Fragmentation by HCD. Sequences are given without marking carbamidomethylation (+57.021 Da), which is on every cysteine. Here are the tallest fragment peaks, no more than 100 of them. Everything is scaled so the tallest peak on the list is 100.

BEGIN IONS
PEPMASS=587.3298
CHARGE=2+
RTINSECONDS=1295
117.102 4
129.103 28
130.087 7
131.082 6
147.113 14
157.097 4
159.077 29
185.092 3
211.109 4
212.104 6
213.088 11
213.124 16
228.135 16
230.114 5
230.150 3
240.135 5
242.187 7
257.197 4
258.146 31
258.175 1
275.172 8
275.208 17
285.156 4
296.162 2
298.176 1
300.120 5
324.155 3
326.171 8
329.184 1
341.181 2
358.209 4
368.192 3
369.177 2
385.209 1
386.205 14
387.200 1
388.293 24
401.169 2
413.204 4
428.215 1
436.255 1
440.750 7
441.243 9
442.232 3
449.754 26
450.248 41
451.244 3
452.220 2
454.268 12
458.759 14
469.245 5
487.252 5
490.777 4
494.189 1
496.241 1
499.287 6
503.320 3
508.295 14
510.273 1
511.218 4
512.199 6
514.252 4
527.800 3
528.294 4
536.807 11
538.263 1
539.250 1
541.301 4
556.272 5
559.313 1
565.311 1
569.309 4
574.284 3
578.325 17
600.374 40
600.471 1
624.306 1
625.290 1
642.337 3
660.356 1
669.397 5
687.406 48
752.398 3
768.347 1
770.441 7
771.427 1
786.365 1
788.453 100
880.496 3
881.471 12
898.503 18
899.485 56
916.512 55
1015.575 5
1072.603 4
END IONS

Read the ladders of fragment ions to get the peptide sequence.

Precursor: m/z 587.3298; charge: 2+; neutral mass: 1172.645 Da.

For the y series, read from the C-terminus and start from water plus a proton (19.018):
y1 147.113: +128.095 = K
y2 275.208: +128.095 = K
y3 388.293: +113.085 = L/I
y4 503.320: +115.027 = D
y5 600.374: +97.054 = P
y6 687.406: +87.032 = S
y7 788.453: +101.047 = T
y8 916.512: +128.059 = Q
y9 1015.575: +99.063 = V
y10 1072.603: +57.028 = G
End of the y ladder to MH+: 101.05 = T

b-ion series, N-terminus onward, starting at 1.007 (a proton):
b2 159.077: +158.070 = a gap consistent with A + S, or G + T
b3 258.146: +99.069 = V
b4 386.205: +128.059 = Q
b5 487.252: +101.047 = T
b6 574.284: +87.032 = S
b8 786.365: +212.081 = a gap consistent with D + P
Spacing between the final b ion and MH+ minus water: 369.28 = a gap (residues unknown)

The spectrum matches TGVQTSPDLKK, whose calculated mass is 1172.640 Da. These steps cannot tell L from I.

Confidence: confident
Marked peaks:
129.103: y1-H2O
130.087: y1-NH3
131.082: a2
147.113: y1
157.097: internal GV
159.077: b2
185.092: internal SP
212.104: internal QT-H2O
213.088: internal PD
228.135: internal VQ
230.114: internal QT
230.150: a3
240.135: b3-H2O
242.187: internal LK
257.197: y2-H2O
258.146: b3
275.208: y2
285.156: internal GVQ
300.120: internal SPD
326.171: internal PDL
329.184: internal VQT
358.209: a4
368.192: b4-H2O
369.177: b4-NH3
386.205: b4
388.293: y3
401.169: internal TSPD
413.204: internal SPDL
449.754: y8-H2O++
450.248: y8-NH3++
454.268: internal PDLK
458.759: y8++
469.245: b5-H2O
487.252: b5
499.287: y9-H2O++
503.320: y4
508.295: y9++
527.800: y10-H2O++
528.294: y10-NH3++
536.807: y10++
556.272: b6-H2O
574.284: b6
578.325: precursor-H2O++
600.374: y5
669.397: y6-H2O
687.406: y6
768.347: b8-H2O
770.441: y7-H2O
771.427: y7-NH3
786.365: b8
788.453: y7
898.503: y8-H2O
899.485: y8-NH3
916.512: y8
1015.575: y9
1072.603: y10